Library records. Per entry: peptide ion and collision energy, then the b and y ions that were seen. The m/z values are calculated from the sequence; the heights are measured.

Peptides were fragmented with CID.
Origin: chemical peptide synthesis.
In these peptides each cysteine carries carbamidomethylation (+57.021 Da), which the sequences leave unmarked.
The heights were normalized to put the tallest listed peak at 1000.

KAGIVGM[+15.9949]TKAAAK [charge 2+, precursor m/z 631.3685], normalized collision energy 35
(218.15,32) [y2]
(360.22,65) [y4]
(370.24,129) [b4]
(446.75,97) [y9++]
(469.31,97) [b5]
(487.28,65) [b10++]
(503.29,65) [y10++]
(522.80,65) [b11++]
(526.33,161) [b6]
(531.80,387) [y11++]
(558.32,258) [b12++]
(567.32,1000) [y12++]
(589.37,97) [y6]
(673.37,32) [b7]
(774.42,32) [b8]
(793.42,355) [y8]
(892.49,387) [y9]
(902.51,65) [b9]
(1005.58,65) [y10]
(1044.59,129) [b11]
(1062.60,65) [y11]
(1115.62,194) [b12]
(1133.63,129) [y12]

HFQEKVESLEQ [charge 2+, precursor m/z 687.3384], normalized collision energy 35
(276.12,150) [y2]
(285.13,530) [b2]
(335.67,20) [b5++]
(385.20,30) [b6++]
(389.20,70) [y3]
(413.19,110) [b3]
(416.72,10) [y7++]
(449.72,100) [b7++]
(476.24,170) [y4]
(481.25,10) [y8++]
(493.24,70) [b8++]
(542.24,320) [b4]
(545.27,20) [y9++]
(549.78,230) [b9++]
(605.28,810) [y5]
(614.30,1000) [b10++]
(618.81,80) [y10++]
(670.33,440) [b5]
(704.35,70) [y6]
(769.40,230) [b6]
(832.44,180) [y7]
(898.44,810) [b7]
(961.48,290) [y8]
(985.47,200) [b8]
(1089.54,640) [y9]
(1098.56,760) [b9]
(1227.60,560) [b10]
(1236.61,380) [y10]

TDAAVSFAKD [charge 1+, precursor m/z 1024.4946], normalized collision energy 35
(288.12,20) [b3]
(333.18,50) [y3]
(359.16,150) [b4]
(458.22,150) [b5]
(480.25,150) [y4]
(545.26,60) [b6]
(567.28,600) [y5]
(666.35,160) [y6]
(692.33,150) [b7]
(737.38,80) [y7]
(763.36,360) [b8]
(808.42,1000) [y8]
(891.46,90) [b9]

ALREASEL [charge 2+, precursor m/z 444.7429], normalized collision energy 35
(132.10,120) [y1]
(185.13,50) [b2]
(261.14,50) [y2]
(271.16,30) [b5++]
(314.67,20) [b6++]
(341.23,110) [b3]
(348.18,130) [y3]
(379.20,490) [b7++]
(409.22,50) [y7++]
(419.21,10) [y4]
(470.27,50) [b4]
(541.31,280) [b5]
(548.26,40) [y5]
(628.34,280) [b6]
(704.36,130) [y6]
(757.38,1000) [b7]

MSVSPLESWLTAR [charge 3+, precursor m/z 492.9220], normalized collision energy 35
(175.12,53) [y1]
(219.08,132) [b2]
(246.16,105) [y2]
(318.15,79) [b3]
(323.69,53) [y5++]
(347.20,342) [y3]
(367.20,158) [y6++]
(405.18,263) [b4]
(431.72,105) [y7++]
(460.29,1000) [y4]
(502.23,132) [b5]
(536.79,105) [y9++]
(580.31,79) [y10++]
(615.32,211) [b6]
(629.84,211) [y11++]
(646.37,158) [y5]
(673.36,237) [y12++]
(733.40,158) [y6]
(744.36,500) [b7]
(831.39,263) [b8]
(862.44,26) [y7]
(1017.47,79) [b9]